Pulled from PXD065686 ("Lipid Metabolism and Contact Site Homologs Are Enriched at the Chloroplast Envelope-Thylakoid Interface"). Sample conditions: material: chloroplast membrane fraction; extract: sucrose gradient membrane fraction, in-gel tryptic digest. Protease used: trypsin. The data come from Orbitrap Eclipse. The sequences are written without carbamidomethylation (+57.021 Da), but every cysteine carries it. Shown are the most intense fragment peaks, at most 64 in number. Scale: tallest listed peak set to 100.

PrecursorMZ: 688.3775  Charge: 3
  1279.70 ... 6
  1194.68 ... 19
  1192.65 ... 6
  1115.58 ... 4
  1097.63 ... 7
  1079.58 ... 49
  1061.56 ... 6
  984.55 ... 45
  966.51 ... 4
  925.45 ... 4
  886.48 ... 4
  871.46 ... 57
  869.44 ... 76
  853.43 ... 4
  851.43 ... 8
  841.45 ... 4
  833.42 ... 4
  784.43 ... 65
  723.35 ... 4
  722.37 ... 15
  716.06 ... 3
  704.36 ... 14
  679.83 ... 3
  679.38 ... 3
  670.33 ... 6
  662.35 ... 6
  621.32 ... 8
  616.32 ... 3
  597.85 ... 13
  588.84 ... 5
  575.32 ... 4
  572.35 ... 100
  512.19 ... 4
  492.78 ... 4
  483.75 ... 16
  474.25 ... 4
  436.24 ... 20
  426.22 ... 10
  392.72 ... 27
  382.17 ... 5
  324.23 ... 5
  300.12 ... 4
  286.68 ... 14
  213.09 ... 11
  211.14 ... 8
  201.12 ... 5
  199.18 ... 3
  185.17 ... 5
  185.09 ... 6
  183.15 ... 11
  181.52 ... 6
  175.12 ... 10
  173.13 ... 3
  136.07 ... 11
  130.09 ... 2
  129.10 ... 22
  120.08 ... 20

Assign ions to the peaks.
175.12 is y1, 572.35 is y5, 286.68 is y5^2, 784.43 is y7, 392.72 is y7^2, 871.46 is y8, 436.24 is y8^2, 984.55 is y9, 492.78 is y9^2, 1097.63 is y10, 1194.68 is y11, 597.85 is y11^2, 886.48 is y16^2, 621.32 is b5, 722.37 is b6, 869.44 is b7, 483.75 is b8^2, 1079.58 is b9, 1192.65 is b10, 1279.70 is b11, 588.84 is y11-H2O^2, 704.36 is b6-H2O, 851.43 is b7-H2O, 426.22 is b7-H2O^2, 1061.56 is b9-H2O, 841.45 is a7, 173.13 is internal LS-CO, 183.15 is internal PI-CO, 185.09 is internal SP, 201.12 is internal LS, 211.14 is internal PI, 213.09 is internal PD, 300.12 is internal SPD, 324.23 is internal PIL, 120.08 is imm(F), 136.07 is imm(Y)

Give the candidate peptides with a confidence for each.
KYSEITFPILSPDPATKR [firm]

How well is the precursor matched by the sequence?
We calculate m/z 688.3772, so the error is +0.4 ppm.

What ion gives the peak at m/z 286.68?
The signal at m/z 286.68 is annotated y5^2: the last 5 residues (PATKR), charge 2+.

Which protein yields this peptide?
Cytochrome f (petA, P00155, Pisum sativum), residues 157 to 174.